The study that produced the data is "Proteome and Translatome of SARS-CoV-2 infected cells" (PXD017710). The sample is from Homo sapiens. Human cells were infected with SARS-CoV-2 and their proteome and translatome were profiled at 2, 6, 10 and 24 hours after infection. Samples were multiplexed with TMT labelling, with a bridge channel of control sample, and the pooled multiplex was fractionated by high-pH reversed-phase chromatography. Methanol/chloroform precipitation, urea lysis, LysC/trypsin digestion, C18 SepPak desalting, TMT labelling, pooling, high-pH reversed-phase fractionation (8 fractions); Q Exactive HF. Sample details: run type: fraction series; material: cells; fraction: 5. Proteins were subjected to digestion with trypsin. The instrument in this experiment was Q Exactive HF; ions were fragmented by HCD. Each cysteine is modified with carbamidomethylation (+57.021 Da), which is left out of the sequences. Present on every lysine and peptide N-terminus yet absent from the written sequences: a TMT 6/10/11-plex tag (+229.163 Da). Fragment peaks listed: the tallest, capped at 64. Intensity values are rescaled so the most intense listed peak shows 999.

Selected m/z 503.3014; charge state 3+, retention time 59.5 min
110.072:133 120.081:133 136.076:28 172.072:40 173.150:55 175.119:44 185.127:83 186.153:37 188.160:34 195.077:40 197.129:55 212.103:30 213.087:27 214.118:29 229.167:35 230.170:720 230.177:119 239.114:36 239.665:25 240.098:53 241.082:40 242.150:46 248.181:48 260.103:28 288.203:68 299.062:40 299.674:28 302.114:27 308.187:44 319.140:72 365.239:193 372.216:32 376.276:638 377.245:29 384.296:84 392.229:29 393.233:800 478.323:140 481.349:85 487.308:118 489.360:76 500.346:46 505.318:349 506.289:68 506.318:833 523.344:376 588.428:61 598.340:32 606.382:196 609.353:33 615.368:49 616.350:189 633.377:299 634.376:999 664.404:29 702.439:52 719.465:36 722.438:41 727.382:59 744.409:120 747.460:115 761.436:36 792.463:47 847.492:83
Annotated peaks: immonium Y = 136.076, tag ion = 230.170, internal LQ = 242.150, y3-H2O++ = 308.187, a1 = 365.239, y4-H2O++ = 372.216, y1 = 376.276, b1 = 393.233, a2 = 478.323, y2-H2O = 487.308, y2 = 505.318, b2 = 506.318, a3 = 606.382, y3-H2O = 615.368, y3-NH3 = 616.350, y3 = 633.377, b3 = 634.376, a4 = 719.465, y4-NH3 = 744.409, b4 = 747.460, y4 = 761.436
Top candidate: YLQLQQEK
Certainty: 99%
Alternative assignments: nothing close
Formula: C63[13C]8H116N14[15N]2O19
Theoretical neutral mass: 1506.8812 Da
Error: +0.8 ppm
Protein match: Golgi integral membrane protein 4 (GOLIM4, O00461)
Residues: 157-164
Neutral mass: 1506.882 Da
Stretches of unproven order: none